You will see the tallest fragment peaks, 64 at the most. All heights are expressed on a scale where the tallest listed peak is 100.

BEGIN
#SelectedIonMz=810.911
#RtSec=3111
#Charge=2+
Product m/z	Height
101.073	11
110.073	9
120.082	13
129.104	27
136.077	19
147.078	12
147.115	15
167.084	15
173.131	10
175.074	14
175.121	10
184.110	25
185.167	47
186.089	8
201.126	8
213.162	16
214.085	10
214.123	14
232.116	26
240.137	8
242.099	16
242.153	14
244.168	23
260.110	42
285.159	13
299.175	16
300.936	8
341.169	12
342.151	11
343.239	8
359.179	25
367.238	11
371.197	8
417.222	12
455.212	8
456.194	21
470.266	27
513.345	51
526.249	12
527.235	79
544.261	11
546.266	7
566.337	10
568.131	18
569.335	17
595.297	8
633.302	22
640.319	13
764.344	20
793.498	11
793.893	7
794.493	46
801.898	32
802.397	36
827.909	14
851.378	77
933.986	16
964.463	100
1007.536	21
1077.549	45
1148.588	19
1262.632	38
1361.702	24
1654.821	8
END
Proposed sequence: QMVNAILSMSENQR
Match confidence: probable
Close rivals: none close
Modified residues: none
Chemical formula: C65H113N21O23S2
Bonds covered: 11 of 13
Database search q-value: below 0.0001
Labelled peaks: 101.073 a1, 173.131 int. LS-CO, 175.121 y1, 186.089 int. NA, 201.126 int. LS, 214.123 int. VN, 232.116 a2, 242.099 b2-H2O, 260.110 b2, 285.159 int. VNA, 299.175 int. NAI, 341.169 b3-H2O, 342.151 b3-NH3, 359.179 b3, 417.222 y3, 455.212 b4-H2O, 456.194 b4-NH3, 526.249 b5-H2O, 527.235 b5-NH3, 544.261 b5, 546.266 y4, 633.302 y5, 640.319 b6-NH3, 764.344 y6, 801.898 prec-H2O++, 802.397 prec-NH3++, 851.378 y7, 964.463 y8, 1077.549 y9, 1148.588 y10, 1262.632 y11, 1361.702 y12

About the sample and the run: Conditions of this sample: material: bacterial cells; medium: meat simulation medium; time: exponential growth phase. Peptides were generated by digestion with trypsin. Tandem mass spectra were obtained on Q Exactive HF-X by means of HCD fragmentation.